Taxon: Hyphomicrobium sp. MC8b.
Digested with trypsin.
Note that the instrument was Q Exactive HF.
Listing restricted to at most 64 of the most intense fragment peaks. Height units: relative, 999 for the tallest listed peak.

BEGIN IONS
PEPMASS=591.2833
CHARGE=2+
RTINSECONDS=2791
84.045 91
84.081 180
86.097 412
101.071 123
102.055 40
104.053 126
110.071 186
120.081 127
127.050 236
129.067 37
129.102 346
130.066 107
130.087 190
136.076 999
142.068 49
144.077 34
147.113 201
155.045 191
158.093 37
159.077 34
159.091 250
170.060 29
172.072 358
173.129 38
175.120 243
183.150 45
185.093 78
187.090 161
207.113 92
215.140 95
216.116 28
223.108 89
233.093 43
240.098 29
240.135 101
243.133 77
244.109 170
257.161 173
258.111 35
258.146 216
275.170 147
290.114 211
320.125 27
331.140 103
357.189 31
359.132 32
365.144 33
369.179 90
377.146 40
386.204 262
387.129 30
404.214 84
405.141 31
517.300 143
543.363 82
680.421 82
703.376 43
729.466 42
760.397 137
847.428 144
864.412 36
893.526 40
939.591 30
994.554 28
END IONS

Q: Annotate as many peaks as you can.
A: 147.113 -> y1; 275.170 -> y2; 404.214 -> y3; 517.300 -> y4; 703.376 -> y5; 760.397 -> y6; 847.428 -> y7; 172.072 -> b2; 129.102 -> y1-H2O; 130.087 -> y1-NH3; 257.161 -> y2-H2O; 258.146 -> y2-NH3; 386.204 -> y3-H2O; 155.045 -> b2-NH3; 405.141 -> b4-NH3; 144.077 -> a2; 215.140 -> internal LE-CO; 243.133 -> internal LE; 244.109 -> internal GW; 331.140 -> internal SGW; 357.189 -> internal GWL; 365.144 -> internal NYS; 84.045 -> immonium E-H2O; 84.081 -> immonium K-NH3; 86.097 -> immonium L/I; 101.071 -> immonium Q; 102.055 -> immonium E; 136.076 -> immonium Y; 159.091 -> immonium W

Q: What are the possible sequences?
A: GNYSGWLEQK
Confidence: high

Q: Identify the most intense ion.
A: The ion at m/z 136.076 is immonium Y, corresponding to the immonium ion of tyrosine.

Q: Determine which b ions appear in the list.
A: b2.

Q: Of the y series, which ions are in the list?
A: y1, y2, y3, y4, y5, y6 and y7.